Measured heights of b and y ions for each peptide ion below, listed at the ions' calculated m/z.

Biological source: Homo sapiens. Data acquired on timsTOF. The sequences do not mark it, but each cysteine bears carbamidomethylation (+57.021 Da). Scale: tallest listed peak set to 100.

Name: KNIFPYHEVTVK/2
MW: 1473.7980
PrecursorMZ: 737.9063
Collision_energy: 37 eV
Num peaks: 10
243.1452 53 b2
246.1812 31 y2
356.2292 52 b3
503.2976 40 b4
575.3399 100 y5
712.3988 48 y6
972.5149 34 y8
1029.5153 53 b8
1119.5834 25 y9
1232.6674 59 y10

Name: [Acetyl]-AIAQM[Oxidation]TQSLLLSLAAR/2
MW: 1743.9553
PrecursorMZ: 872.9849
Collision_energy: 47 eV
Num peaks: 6
517.3093 80 y5
630.3933 100 y6
674.3178 56 b6
889.4084 57 b8
943.5935 46 y9
1071.6521 30 y10

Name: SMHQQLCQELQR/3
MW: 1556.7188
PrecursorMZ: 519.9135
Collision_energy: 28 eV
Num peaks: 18
356.1387 59 b3
416.2616 85 y3
417.2003 72 y6(2+)
443.1889 53 b7(2+)
473.7424 70 y7(2+)
484.1973 54 b4
545.3042 100 y4
571.7395 63 b9(2+)
601.8010 63 y9(2+)
612.2559 68 b5
670.3304 35 y10(2+)
673.3628 62 y5
692.3109 37 b11(2+)
725.3399 78 b6
735.8506 69 y11(2+)
833.3934 19 y6
885.3705 49 b7
946.4775 25 y7

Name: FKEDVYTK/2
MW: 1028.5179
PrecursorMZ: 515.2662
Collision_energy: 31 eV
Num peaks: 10
405.2133 11 b3
411.2238 38 y3
510.2922 17 y4
520.2402 28 b4
619.3086 36 b5
625.3192 28 y5
754.3618 100 y6
782.3719 13 b6
882.4567 24 y7
883.4196 5 b7

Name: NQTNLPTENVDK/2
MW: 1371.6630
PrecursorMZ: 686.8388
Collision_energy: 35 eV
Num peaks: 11
344.1565 63 b3
458.1994 45 b4
475.2511 34 y4
571.2834 56 b5
604.2937 25 y5
668.3362 46 b6
705.3414 28 y6
802.3941 100 y7
915.4782 6 y8
1029.5211 49 y9
1130.5688 44 y10